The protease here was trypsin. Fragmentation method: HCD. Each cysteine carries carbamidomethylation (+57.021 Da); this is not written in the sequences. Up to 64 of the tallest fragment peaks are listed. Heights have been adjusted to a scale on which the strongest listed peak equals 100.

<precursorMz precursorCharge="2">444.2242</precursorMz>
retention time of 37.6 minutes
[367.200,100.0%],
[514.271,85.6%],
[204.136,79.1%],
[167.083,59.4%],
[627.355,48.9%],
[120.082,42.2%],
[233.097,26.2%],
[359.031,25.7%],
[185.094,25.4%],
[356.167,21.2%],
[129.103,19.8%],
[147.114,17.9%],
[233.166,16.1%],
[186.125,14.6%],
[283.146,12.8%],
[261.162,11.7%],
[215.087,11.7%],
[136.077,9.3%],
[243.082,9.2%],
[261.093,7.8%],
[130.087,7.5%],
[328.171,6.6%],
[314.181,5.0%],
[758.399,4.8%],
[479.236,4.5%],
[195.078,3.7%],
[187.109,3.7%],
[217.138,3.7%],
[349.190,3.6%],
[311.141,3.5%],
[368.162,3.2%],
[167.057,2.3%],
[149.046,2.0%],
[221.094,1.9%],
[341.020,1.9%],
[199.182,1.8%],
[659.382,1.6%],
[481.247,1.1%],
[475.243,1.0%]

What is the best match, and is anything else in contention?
{"EMLFYGK": "confident, 99%"}

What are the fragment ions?
ion	m/z
y(1)	147.114
y(2)	204.136
y(3)	367.200
y(4)	514.271
y(5)	627.355
y(5)++	314.181
y(6)	758.399
b(2)	261.093
y(1)-H2O	129.103
y(1)-NH3	130.087
y(2)-H2O	186.125
y(2)-NH3	187.109
y(3)-H2O	349.190
b(2)-H2O	243.082
b(3)-H2O	356.167
a(2)	233.097
internal YG	221.094
internal LF-CO	233.166
internal LF	261.162
internal FY-CO	283.146
internal FY	311.141
internal FYG	368.162
internal LFYG	481.247
Imm-F	120.082
Imm-Y	136.077

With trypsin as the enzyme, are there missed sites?
Missed sites: 0.